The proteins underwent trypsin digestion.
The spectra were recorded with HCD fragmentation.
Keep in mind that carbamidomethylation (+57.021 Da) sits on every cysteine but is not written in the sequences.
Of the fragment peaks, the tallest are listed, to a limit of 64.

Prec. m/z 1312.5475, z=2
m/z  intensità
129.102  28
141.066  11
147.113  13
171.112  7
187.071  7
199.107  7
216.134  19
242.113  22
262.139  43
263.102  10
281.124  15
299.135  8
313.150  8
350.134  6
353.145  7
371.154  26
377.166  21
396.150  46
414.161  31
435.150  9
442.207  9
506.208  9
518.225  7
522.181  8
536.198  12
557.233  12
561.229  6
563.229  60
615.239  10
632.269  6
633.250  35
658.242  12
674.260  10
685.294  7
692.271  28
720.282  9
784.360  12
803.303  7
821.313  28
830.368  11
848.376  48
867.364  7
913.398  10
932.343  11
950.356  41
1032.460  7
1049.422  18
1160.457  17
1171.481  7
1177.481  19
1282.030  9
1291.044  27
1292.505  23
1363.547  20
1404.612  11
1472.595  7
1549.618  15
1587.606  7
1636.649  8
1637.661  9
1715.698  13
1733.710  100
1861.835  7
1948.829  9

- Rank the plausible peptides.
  {"[Carbamyl]-PTGDFDSKPSWADQVEEEGEDDK": "95%"}

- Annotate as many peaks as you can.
  129.102 → y1-H2O+
141.066 → b1+
147.113 → y1+
187.071 → AD internal
216.134 → SK internal
242.113 → b2+
262.139 → y2+
263.102 → DF internal
281.124 → b3-H2O+
299.135 → b3+
350.134 → FDS internal
377.166 → y3+
396.150 → b4-H2O+
414.161 → b4+
435.150 → GDFD internal
442.207 → PSWA internal
506.208 → y4+
557.233 → PSWAD internal
561.229 → b5+
563.229 → y5+
658.242 → b6-H2O+
674.260 → y6-H2O+
685.294 → PSWADQ internal
692.271 → y6+
803.303 → y7-H2O+
821.313 → y7+
867.364 → y15++
932.343 → y8-H2O+
950.356 → y8+
1049.422 → y9+
1160.457 → y10-NH3+
1177.481 → y10+
1292.505 → y11+
1363.547 → y12+
1549.618 → y13+
1636.649 → y14+
1637.661 → y14+ isotope
1715.698 → y15-H2O+
1733.710 → y15+
1948.829 → y17+